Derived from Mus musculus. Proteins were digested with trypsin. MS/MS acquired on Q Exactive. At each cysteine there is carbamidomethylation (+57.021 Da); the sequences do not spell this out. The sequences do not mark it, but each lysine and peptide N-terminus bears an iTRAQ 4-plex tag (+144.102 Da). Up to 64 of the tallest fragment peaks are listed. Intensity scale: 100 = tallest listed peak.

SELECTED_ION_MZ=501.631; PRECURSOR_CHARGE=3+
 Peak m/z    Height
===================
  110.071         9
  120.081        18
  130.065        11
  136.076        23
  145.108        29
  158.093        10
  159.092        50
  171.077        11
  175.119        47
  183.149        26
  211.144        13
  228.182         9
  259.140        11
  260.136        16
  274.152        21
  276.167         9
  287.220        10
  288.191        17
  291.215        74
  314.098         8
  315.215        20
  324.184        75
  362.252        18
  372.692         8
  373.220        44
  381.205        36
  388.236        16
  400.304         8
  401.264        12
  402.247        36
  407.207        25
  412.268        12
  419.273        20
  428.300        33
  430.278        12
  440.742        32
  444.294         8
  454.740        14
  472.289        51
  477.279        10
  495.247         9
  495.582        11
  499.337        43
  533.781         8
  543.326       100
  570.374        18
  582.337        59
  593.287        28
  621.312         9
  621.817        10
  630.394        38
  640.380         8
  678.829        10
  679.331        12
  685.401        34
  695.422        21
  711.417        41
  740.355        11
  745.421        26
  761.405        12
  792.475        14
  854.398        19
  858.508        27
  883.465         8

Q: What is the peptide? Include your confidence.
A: EVVAPAPLYQK (99%)

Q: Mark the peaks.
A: 291.215 = y1, 419.273 = y2, 582.337 = y3, 695.422 = y4, 792.475 = y5, 274.152 = b1, 373.220 = b2, 472.289 = b3, 543.326 = b4, 640.380 = b5, 711.417 = b6, 401.264 = y2-H2O, 402.247 = y2-NH3, 444.294 = a3, 136.076 = Imm-Y, 145.108 = intact tag

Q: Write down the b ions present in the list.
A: b1, b2, b3, b4, b5 and b6.

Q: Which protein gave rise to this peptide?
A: Leucine rich repeat containing 37A (Lrrc37a, B1AWG4), residues 1206 to 1216.

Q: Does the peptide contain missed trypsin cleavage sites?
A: Zero.

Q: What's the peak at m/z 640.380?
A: m/z 640.380 represents b5, namely the first 5 residues (EVVAP), charge 1+.